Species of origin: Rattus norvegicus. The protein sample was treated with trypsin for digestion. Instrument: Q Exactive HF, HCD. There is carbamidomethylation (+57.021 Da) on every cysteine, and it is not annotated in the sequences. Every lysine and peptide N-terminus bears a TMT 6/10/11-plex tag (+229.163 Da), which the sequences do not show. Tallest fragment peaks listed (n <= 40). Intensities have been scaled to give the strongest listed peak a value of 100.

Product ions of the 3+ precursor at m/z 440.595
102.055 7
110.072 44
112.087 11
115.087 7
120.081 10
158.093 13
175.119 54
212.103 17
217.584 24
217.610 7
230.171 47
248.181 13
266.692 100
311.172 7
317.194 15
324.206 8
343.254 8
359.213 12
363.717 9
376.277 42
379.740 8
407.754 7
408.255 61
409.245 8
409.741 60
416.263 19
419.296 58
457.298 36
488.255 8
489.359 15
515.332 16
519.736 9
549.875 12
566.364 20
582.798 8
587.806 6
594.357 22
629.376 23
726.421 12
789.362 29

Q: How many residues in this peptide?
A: Length: 10 residues.

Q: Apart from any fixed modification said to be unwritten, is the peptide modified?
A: Negative.

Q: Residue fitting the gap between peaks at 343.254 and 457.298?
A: The observed gap, 114.044, agrees with the residue mass of asparagine (N), 114.043.

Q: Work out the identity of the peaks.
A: 110.07: immonium H; 112.09: immonium R-NH3; 158.09: y1-NH3+; 175.12: y1+; 230.17: cleaved tag; 311.17: int(PNV); 317.19: y3+; 343.25: b1+; 363.72: y7++; 416.26: y4+; 457.30: b2+; 515.33: y5+; 566.36: a3+; 594.36: b3+; 629.38: y6+; 726.42: y7+

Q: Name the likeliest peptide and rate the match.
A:
* LNHPNVVAAR [confident]

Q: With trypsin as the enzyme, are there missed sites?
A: Missed cleavages: none.

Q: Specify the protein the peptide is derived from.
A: Inhibitor of nuclear factor kappa-B kinase subunit beta (Ikbkb, Q9QY78), residues 68 to 77.